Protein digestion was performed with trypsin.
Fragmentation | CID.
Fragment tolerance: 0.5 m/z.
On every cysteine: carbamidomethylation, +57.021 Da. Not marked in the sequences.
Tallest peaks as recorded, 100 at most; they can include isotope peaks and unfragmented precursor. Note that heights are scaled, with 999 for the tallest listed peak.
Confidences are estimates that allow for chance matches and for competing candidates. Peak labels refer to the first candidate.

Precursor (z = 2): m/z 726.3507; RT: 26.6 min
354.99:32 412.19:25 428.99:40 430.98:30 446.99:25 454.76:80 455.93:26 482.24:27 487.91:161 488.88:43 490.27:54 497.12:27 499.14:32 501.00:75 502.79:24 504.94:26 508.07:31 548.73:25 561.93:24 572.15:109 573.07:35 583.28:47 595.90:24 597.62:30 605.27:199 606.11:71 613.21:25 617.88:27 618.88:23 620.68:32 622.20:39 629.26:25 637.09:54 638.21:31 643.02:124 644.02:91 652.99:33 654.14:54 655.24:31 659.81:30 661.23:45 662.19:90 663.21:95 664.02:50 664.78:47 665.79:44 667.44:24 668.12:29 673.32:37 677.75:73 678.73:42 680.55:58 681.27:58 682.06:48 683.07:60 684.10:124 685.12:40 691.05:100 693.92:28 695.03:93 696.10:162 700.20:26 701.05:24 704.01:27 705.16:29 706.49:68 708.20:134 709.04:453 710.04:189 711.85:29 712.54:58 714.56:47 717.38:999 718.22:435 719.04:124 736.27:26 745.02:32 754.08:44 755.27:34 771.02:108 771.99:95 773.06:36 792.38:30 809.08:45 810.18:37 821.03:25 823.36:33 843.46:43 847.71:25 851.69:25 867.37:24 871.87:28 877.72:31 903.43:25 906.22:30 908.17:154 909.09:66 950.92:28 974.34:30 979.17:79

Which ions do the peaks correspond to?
[(454.76, "y7++ or b4-H2O"), (501.00, "y3"), (572.15, "y4"), (573.07, "y4 M+1"), (605.27, "y10++"), (643.02, "y5"), (663.21, "b6-H2O"), (664.02, "b6-H2O M+1"), (717.38, "precursor-H2O++"), (771.02, "y6"), (809.08, "b7"), (908.17, "y7"), (909.09, "y7 M+1")]

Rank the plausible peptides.
ELTEAHQAAYYR [0.99]

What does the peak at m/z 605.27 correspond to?
For m/z 605.27, the assignment is y10++: the last 10 residues (TEAHQAAYYR), charge 2+.

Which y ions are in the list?
y3, y4, y5, y6, y7 and y10.